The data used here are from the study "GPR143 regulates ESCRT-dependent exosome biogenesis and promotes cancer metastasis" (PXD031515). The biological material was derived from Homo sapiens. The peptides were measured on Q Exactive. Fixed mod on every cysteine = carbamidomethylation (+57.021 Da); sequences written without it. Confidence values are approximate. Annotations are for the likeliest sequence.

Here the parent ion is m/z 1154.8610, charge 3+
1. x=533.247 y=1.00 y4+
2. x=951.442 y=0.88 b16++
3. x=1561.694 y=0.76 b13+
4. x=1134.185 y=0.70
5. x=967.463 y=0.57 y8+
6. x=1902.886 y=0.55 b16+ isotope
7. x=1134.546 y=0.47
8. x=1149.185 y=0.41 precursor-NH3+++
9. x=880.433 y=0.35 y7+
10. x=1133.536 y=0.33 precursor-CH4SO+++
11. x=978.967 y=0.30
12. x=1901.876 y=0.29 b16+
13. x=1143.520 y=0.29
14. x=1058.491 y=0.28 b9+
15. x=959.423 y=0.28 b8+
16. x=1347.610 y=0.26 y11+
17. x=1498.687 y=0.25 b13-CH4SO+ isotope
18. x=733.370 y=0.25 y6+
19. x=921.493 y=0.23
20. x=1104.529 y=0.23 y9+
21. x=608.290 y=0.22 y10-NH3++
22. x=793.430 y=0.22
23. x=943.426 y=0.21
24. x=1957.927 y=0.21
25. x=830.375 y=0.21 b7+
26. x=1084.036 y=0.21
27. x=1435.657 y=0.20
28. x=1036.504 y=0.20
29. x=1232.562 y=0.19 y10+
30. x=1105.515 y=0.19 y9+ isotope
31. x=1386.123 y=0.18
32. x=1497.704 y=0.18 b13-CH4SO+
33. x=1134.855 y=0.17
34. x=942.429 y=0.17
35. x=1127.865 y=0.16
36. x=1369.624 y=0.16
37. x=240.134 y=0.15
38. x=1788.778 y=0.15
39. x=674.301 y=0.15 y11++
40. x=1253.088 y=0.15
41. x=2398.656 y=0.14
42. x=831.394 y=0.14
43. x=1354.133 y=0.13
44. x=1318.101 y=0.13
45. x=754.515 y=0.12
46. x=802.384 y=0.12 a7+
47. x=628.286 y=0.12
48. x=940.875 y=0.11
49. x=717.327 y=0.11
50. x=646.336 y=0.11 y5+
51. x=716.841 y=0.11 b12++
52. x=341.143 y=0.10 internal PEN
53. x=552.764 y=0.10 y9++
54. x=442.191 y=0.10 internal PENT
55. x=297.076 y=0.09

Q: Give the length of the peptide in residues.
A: Residues: 29.

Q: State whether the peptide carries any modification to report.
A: Yes. On the peptide: oxidation on M10.

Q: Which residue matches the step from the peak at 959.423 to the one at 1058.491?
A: With a residue mass of 99.068, valine (V) matches the gap of 99.068.

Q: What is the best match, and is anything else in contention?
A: VSNTQYHEVM(+15.99)NLEPENTLDQHSFSLPTCR (confident, 99%)

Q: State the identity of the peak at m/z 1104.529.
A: Peak at m/z 1104.529, assigned y9+: the last 9 residues (HSFSLPTCR), charge 1+.

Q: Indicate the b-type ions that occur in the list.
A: b7, b8, b9, b12, b13 and b16.